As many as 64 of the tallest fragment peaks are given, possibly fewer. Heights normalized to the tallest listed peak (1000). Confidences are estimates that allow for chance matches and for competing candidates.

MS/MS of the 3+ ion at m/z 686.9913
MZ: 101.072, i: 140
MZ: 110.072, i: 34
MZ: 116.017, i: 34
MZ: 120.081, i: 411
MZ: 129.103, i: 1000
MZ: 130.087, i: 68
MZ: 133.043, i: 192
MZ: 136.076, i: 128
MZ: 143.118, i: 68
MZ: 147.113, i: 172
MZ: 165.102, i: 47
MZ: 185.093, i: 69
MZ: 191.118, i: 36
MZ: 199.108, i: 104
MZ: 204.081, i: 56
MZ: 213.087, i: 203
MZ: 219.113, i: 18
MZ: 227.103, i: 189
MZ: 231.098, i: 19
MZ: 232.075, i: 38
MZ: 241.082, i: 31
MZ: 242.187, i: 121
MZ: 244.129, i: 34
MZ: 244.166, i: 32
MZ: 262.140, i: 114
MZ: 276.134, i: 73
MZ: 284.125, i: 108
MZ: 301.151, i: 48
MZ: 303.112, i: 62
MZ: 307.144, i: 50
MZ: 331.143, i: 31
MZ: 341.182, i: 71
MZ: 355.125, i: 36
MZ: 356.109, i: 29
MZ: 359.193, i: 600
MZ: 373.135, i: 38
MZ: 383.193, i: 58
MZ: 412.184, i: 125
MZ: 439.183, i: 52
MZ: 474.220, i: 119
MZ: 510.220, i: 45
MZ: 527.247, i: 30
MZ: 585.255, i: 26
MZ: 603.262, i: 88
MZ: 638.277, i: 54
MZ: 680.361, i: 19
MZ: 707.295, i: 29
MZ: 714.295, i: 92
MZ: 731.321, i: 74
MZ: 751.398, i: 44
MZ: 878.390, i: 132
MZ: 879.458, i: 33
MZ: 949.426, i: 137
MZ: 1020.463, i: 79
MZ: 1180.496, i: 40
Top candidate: LKPEPDAQC[Carbamidomethyl]AAFQEDPDK [confident, 99%]
Modifications: carbamidomethylation on C9; Chemical formula: C88H135N23O32S; Calculated monoisotopic mass: 2057.9364 Da; Explained intensity: 88%; Bond coverage: 13 of 17; Observed mass: 2057.952 Da; Order not shown by the fragments: L1-K2, P3-D6
Peak assignments: 101.07 imm Q, 120.08 imm F, 129.10 y1-H2O, 130.09 y1-NH3, 133.04 imm C(cam), 147.11 y1, 185.09 internal PD-CO, 191.12 internal AF-CO, 199.11 internal PE-CO, 204.08 internal C[Carbamidomethyl]A-CO, 213.09 internal PD, 219.11 internal AF, 227.10 internal PE, 232.08 internal C[Carbamidomethyl]A, 242.19 b2, 244.13 y2-H2O, 262.14 y2, 276.13 internal FQ, 284.13 internal PDA, 303.11 internal C[Carbamidomethyl]AA, 341.18 y3-H2O, 355.13 internal QED-H2O, 359.19 y3, 373.14 internal QED, 412.18 internal PDAQ, 439.18 internal PEPD, 474.22 y4, 510.22 internal PEPDA, 585.26 y5-H2O, 603.26 y5, 638.28 internal PEPDAQ, 680.36 b6, 714.30 y6-NH3, 731.32 y6, 751.40 b7, 878.39 y7, 879.46 b8, 949.43 y8, 1020.46 y9, 1180.50 y10

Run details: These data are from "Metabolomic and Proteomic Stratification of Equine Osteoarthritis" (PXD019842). Origin (species): Equus caballus. Recorded for this sample: material: synovial fluid; extract: native (no depletion). Cleaved with trypsin. Instrument: Q Exactive.